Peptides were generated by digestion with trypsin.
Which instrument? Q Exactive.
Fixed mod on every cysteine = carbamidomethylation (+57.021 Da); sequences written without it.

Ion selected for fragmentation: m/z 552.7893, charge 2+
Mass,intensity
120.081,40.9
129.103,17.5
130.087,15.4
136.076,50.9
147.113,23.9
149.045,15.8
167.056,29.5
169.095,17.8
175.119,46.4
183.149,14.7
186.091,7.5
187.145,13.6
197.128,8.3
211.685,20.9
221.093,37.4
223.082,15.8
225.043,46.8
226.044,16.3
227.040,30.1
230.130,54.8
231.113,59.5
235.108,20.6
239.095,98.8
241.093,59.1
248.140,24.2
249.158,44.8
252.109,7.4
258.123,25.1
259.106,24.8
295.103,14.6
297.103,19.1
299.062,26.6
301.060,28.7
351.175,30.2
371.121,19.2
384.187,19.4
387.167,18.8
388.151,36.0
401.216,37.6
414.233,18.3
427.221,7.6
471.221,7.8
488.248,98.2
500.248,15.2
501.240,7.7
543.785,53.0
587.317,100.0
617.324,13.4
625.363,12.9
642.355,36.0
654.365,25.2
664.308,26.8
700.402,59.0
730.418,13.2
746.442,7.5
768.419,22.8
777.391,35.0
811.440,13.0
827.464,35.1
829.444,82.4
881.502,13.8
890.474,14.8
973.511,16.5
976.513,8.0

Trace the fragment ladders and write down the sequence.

The precursor sits at m/z 552.7893 with charge 2+, so the neutral mass is 1103.564 Da.

y series, C-terminal residue first, counted from water plus a proton (19.018):
y1 175.119: +156.101 = R
y3 401.216: +226.097 = a gap that fits E + P (order open)
y4 488.248: +87.032 = S
y5 587.317: +99.069 = V
y6 700.402: +113.085 = L/I
y7 829.444: +129.042 = E
y8 976.513: +147.069 = F
Last y ion to MH+: 128.06 = Q

These singly charged ions give only part of the sequence: QFELVS{226.097}R. Mass does not tell L from I, so L stands for either.

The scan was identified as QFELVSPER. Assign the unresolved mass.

226.097: PE, 226.095 by calculation
Whole peptide: calculated 1103.561 Da, measured 1103.564.

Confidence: 99%
What each peak is: y1 (175.119) | y3 (401.216) | y4 (488.248) | y5 (587.317) | y6 (700.402) | y7 (829.444) | y8 (976.513) | y3-NH3 (384.187) | y4-NH3 (471.221) | y7-H2O (811.440) | b2-H2O (258.123) | b2-NH3 (259.106) | b3-H2O (387.167) | b3-NH3 (388.151) | b4-H2O (500.248) | b4-NH3 (501.240) | a2 (248.140) | p-H2O^2+ (543.785) | imm F (120.081)